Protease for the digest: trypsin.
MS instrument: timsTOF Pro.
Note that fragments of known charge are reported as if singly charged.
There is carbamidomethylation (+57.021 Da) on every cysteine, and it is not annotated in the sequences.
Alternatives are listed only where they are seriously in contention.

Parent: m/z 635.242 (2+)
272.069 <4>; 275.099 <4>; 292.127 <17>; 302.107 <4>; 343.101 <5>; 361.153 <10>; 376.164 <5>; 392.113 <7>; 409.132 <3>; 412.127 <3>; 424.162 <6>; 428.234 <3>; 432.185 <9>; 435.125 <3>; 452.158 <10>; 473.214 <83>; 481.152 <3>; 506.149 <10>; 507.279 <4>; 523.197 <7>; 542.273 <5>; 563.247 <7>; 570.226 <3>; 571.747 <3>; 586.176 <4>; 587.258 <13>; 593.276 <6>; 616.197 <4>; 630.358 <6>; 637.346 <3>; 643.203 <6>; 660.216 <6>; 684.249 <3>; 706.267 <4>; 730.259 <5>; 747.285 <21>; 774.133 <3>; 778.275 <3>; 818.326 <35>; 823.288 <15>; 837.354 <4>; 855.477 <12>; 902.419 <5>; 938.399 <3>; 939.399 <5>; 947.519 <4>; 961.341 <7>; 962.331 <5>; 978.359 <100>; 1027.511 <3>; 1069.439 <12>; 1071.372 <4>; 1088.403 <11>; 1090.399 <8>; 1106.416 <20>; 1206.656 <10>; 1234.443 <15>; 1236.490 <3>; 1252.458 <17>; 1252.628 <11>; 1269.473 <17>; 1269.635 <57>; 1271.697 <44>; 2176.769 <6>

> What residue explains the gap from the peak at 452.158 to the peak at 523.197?
Gap of 71.039 observed, consistent with residue mass 71.037 for alanine (A).

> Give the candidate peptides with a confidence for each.
YQCACNPGYH [high]

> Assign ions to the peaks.
275.099: b2-NH3 | 292.127: b2 | 376.164: y3 | 424.162: a3 | 432.185: internal NPGY | 452.158: b3 | 473.214: y4 | 506.149: internal CACN | 523.197: b4 | 570.226: y5-NH3 | 587.258: y5 | 730.259: y6-NH3 | 747.285: y6 | 818.326: y7 | 961.341: y8-NH3 | 978.359: y8 | 1106.416: y9 | 1269.473: parent

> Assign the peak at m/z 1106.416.
The peak at m/z 1106.416 is assigned to y9, which represents the last 9 residues (QCACNPGYH), charge 1+.

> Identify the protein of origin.
Fibrillin-1 (FBN1, P35555), residues 1178 to 1187.